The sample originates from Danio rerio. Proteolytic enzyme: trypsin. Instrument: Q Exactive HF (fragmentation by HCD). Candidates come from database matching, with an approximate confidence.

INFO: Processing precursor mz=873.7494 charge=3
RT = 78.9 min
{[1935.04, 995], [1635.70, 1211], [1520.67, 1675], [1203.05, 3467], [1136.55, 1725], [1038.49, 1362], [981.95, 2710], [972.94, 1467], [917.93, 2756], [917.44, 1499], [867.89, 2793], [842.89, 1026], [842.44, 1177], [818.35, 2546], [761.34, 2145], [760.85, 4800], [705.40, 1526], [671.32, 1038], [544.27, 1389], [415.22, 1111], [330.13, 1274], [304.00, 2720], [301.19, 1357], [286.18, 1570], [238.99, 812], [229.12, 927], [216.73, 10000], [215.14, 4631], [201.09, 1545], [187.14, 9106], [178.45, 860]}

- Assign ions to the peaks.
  [(187.14, "a2+"), (760.85, "y14++"), (215.14, "b2+"), (1203.05, "y22++"), (867.89, "y16++"), (981.95, "y18++"), (818.35, "y15++"), (1136.55, "y10+"), (1520.67, "y14+"), (286.18, "b3+"), (201.09, "AE internal"), (705.40, "y6+"), (917.44, "y17++"), (972.94, "y18-H2O++"), (544.27, "b5+"), (1038.49, "y19++"), (301.19, "y3+"), (330.13, "AEE internal"), (1635.70, "y15+"), (415.22, "b4+"), (229.12, "EV internal")]

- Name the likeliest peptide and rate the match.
  TLAEEIEVVDGPDDNGEMFTRPGK 99%

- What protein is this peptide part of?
  Cytochrome c1, heme protein, mitochondrial (cyc1, Q3B7R0), residues 129 to 152.

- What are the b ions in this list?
  b2, b3, b4 and b5.